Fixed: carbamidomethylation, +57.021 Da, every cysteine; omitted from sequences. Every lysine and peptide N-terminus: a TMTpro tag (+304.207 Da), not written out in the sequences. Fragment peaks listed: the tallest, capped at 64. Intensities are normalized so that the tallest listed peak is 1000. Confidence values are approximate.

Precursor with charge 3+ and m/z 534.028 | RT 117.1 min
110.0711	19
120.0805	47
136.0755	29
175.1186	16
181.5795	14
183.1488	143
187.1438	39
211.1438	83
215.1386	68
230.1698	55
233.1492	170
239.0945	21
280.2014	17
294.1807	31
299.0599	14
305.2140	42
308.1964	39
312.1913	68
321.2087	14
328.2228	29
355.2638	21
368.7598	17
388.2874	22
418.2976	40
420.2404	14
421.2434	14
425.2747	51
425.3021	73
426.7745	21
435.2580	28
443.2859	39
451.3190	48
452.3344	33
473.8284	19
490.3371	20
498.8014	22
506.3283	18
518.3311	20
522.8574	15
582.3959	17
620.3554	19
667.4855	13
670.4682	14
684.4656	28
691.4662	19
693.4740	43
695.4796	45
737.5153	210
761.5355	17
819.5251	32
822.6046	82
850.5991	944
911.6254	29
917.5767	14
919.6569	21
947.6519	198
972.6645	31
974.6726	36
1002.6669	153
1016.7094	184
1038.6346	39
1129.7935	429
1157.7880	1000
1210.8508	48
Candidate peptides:
#1 KLPPLPLTL	0.99
Elemental formula: C65[13C]14H136N12[15N]4O17
Calculated monoisotopic mass: 1599.0620 Da
Share of listed intensity explained: 72%
Cleavages seen: 6 of 8
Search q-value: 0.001
Taxon: Mus musculus
Precursor neutral mass: 1599.062 Da
Cleavage: one end was not made by the enzyme
Peaks accounted for: 183.1488 internal-LP-28; 211.1438 internal-LP; 215.1386 y2-18; 233.1492 y2; 294.1807 internal-PLT-18; 305.2140 whole tag; 308.1964 internal-LPP; 312.1913 internal-PLT; 328.2228 y3-18; 425.2747 y4-18; 443.2859 y4; 518.3311 internal-PPLPL; 522.8574 b4^2; 684.4656 b7^2; 737.5153 b1; 822.6046 a2; 850.5991 b2; 919.6569 a3; 947.6519 b3; 1129.7935 a5; 1157.7880 b5

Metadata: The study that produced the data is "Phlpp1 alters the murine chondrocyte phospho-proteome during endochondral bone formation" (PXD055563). Source organism: Mus musculus. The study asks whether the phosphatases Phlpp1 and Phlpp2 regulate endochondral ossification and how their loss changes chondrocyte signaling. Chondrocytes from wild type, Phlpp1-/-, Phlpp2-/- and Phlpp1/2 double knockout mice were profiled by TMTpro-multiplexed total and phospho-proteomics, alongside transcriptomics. Recorded for this sample: material: chondrocytes; extract: total protein (unenriched); fraction: 03. Protease: trypsin. Instrument = Orbitrap Fusion Lumos.